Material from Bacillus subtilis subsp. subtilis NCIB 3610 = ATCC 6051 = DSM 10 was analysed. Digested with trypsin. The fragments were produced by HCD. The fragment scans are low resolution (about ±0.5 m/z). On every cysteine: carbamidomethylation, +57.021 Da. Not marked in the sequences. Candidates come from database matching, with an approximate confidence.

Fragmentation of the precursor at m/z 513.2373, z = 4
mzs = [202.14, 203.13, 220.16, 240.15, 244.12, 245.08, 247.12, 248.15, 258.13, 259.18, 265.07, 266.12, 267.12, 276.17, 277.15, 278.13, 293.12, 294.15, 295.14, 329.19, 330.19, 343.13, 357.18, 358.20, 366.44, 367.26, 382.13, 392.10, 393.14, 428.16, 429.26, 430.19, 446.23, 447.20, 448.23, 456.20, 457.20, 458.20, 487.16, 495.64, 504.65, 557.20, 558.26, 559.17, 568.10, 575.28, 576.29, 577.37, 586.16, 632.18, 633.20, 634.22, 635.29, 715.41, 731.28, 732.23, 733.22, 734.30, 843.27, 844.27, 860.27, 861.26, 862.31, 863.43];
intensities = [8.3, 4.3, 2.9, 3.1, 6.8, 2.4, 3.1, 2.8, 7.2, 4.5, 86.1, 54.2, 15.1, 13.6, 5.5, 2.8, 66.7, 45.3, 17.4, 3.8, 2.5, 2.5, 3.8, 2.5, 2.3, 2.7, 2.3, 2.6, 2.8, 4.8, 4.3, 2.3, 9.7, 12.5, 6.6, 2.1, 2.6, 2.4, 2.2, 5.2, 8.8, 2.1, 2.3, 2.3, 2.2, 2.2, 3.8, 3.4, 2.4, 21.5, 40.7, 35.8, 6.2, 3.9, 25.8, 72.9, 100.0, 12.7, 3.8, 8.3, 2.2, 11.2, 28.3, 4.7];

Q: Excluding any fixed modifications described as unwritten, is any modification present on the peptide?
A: Nope.

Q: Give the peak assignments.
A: 276.17 y4(2+), 446.23 y7(2+), 733.22 y12(2+), 244.12 b2, 586.16 b6

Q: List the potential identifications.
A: DKNGGNNDTGWENPEFKK 95%

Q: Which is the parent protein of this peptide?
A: Oligopeptide-binding protein OppA (oppA, P24141), residues 462 to 479.

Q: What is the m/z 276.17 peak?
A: What appears at m/z 276.17 is y4(2+), namely the last 4 residues (EFKK), charge 2+.

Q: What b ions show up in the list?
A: b2 and b6.

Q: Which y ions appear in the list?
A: y4, y7 and y12.